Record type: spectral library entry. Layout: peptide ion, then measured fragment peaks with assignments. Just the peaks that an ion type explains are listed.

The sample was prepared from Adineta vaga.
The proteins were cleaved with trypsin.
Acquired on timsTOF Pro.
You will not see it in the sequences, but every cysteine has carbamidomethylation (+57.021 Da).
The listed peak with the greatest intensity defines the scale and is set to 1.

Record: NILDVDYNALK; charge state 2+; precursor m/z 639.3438
* 228.135 : 0.039 = b2
* 341.218 : 0.035 = b3
* 445.282 : 0.054 = y4
* 608.342 : 0.122 = y5
* 723.372 : 0.238 = y6
* 822.436 : 0.259 = y7
* 937.466 : 0.563 = y8
* 1033.514 : 0.046 = y9-NH3
* 1050.546 : 1.000 = y9
Estimated probability: 99%

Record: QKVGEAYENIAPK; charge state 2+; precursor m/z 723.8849
* 226.157 : 0.025 = y2-H2O
* 239.149 : 0.058 = b2-H2O
* 240.136 : 0.021 = b2-NH3
* 244.167 : 0.094 = y2
* 315.201 : 0.026 = y3
* 339.207 : 0.037 = b3-NH3
* 356.229 : 0.101 = b3
* 396.229 : 0.025 = b4-NH3
* 501.245 : 0.054 = b9-H2O++
* 525.302 : 0.021 = y5-NH3
* 542.325 : 0.046 = y5
* 595.311 : 0.045 = b6-H2O
* 671.377 : 0.069 = y6
* 759.372 : 0.044 = b7-NH3
* 776.390 : 0.020 = b7
* 834.434 : 0.094 = y7
* 905.471 : 0.156 = y8
* 1001.463 : 0.044 = b9-H2O
* 1019.469 : 0.038 = b9
* 1073.541 : 0.038 = y10-H2O
* 1091.537 : 0.328 = y10
* 1114.565 : 0.034 = b10-H2O
* 1185.600 : 0.019 = b11-H2O
* 1186.582 : 0.102 = b11-NH3
* 1190.610 : 0.206 = y11
* 1318.708 : 0.155 = y12
* 1446.760 : 1.000 = precursor
Estimated probability: 99%

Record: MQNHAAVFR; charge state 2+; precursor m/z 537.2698
* 322.184 : 0.058 = y2
* 374.155 : 0.067 = b3
* 421.262 : 0.051 = y3
* 492.293 : 0.291 = y4
* 511.213 : 0.076 = b4
* 563.330 : 0.588 = y5
* 653.282 : 0.072 = b6
* 700.390 : 0.453 = y6
* 797.403 : 0.167 = y7-NH3
* 814.434 : 0.594 = y7
* 925.462 : 0.040 = y8-NH3
* 942.494 : 0.167 = y8
* 1073.536 : 1.000 = precursor
Estimated probability: 99%

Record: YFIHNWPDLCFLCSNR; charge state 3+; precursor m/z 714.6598
* 376.193 : 0.133 = y3
* 478.708 : 0.090 = y7++
* 536.224 : 0.903 = y4
* 537.247 : 0.128 = b8++
* 649.310 : 0.414 = y5
* 796.379 : 1.000 = y6
* 833.411 : 0.212 = a6
* 861.401 : 0.371 = b6
* 956.411 : 0.403 = y7
* 1073.480 : 0.338 = b8
* 1186.569 : 0.355 = b9
* 1281.575 : 0.183 = y10
Estimated probability: 99%